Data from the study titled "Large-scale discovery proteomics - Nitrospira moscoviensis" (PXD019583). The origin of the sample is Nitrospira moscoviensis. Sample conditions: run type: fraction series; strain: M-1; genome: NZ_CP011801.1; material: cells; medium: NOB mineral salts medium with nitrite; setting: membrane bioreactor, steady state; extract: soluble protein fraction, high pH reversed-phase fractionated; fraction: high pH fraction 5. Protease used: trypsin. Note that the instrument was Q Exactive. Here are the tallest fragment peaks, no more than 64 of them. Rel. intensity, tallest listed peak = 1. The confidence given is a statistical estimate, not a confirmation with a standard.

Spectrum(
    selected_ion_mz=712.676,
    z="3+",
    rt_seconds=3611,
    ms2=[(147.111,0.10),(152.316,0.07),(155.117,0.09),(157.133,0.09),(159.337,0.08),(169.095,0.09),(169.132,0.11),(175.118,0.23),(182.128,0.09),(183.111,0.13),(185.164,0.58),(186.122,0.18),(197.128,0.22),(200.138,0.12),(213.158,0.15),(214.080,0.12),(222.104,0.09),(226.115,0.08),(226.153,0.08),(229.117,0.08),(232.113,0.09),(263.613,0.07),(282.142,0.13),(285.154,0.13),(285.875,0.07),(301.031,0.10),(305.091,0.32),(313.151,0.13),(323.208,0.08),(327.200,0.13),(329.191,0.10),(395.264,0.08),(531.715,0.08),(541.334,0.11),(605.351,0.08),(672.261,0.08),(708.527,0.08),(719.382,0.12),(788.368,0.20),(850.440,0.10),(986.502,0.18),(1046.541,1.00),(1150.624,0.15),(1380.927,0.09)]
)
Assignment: SGC[+57.0215]VAISDDGKPVMNSLVMR, high, 90%
Monoisotopic mass: 2135.0173 Da
Explained intensity: 27%
Bonds covered: 5 of 19
Stretches of unproven order: S1-C3, V4-K11, P12-M14, S16-M19
Peak annotations:
1046.541,y9
305.091,b3
175.118,y1
719.382,y6
605.351,y5